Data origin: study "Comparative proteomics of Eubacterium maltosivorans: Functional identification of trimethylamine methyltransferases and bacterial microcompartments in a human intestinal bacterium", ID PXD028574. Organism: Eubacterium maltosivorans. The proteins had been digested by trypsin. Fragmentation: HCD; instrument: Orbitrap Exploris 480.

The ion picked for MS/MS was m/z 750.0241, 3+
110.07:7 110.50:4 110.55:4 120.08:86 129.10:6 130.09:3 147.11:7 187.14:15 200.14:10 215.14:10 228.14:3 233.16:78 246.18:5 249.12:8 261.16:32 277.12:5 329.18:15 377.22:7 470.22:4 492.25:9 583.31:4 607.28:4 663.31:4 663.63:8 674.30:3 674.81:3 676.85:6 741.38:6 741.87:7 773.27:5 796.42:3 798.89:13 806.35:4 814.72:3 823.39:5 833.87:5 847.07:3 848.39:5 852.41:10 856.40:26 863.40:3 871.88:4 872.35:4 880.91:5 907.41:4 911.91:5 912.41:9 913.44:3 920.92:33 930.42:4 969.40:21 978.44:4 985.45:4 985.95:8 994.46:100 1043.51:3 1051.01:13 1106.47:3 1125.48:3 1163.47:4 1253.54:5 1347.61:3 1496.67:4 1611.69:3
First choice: FLFEDDEYRVAQKDDMVK (confident)
Calculated monoisotopic mass: 2247.0518 Da
Error: -0.6 ppm
Intensity explained: 70%
Bond coverage: 12 of 17
From protein: Trimethylamine methyltransferase (CPZ25_013865, A0A4P9C9U6)
Protein positions: 102-119
Observed mass: 2247.050 Da
Residues the ladder does not order: Y8-K13
Explained peaks: imm F 120.08; y1-18 129.10; y1-17 130.09; y1 147.11; a2 233.16; y2 246.18; int FE-28 249.12; b2 261.16; int FE 277.12; y3 377.22; y4 492.25; y5 607.28; y16^3 663.31; y11^2 676.85; y12^2 741.38; y12^2 isotope 741.87; y13^2 798.89; y14^2 856.40; y15-18^2 911.91; y15-17^2 912.41; y15^2 920.92; y16-18^2 985.45; y16-17^2 985.95; y16^2 994.46; y17^2 1051.01; b12-17 1496.67